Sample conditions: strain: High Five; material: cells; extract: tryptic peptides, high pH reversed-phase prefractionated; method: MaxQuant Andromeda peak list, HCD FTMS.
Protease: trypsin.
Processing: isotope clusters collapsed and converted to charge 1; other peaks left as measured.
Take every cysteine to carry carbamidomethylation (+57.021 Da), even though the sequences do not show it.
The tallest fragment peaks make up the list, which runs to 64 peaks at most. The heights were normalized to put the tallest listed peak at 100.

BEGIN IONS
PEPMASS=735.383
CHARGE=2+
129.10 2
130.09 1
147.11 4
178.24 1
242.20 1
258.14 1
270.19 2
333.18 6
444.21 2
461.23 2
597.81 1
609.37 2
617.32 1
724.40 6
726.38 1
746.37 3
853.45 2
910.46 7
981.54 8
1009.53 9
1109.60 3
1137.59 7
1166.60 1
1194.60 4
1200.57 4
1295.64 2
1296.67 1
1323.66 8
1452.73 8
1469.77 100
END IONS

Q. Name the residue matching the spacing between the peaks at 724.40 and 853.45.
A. Between the peaks lies a gap of 129.05, matching glutamate (E), for which the residue mass is 129.04.

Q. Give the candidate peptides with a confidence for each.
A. RIPLEDEGVQGEK (confidence 99%)

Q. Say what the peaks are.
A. 147.11 is y1 +K; 333.18 is y3 +GE; 461.23 is y4 +Q; 617.32 is y6 +GV; 746.37 is y7 +E; 1200.57 is y11; 270.19 is b2 +RI; 609.37 is b5 +PLE; 724.40 is b6 +D; 853.45 is b7 +E; 910.46 is b8 +G; 1009.53 is b9 +V; 1137.59 is b10 +Q; 1194.60 is b11 +G; 597.81 is b11²⁺; 1323.66 is b12 +E; 129.10 is y1-H2O; 130.09 is y1-NH3; 258.14 is y2-H2O; 444.21 is y4-NH3; 1295.64 is y12-H2O; 242.20 is a2; 981.54 is a9; 1109.60 is a10; 726.38 is p-H2O²⁺; 1469.77 is p

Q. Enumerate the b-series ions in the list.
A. b2, b5, b6, b7, b8, b9, b10, b11 and b12.

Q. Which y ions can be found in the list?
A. y1, y3, y4, y6, y7 and y11.

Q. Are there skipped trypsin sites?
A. Number missed: 1, directly after R1.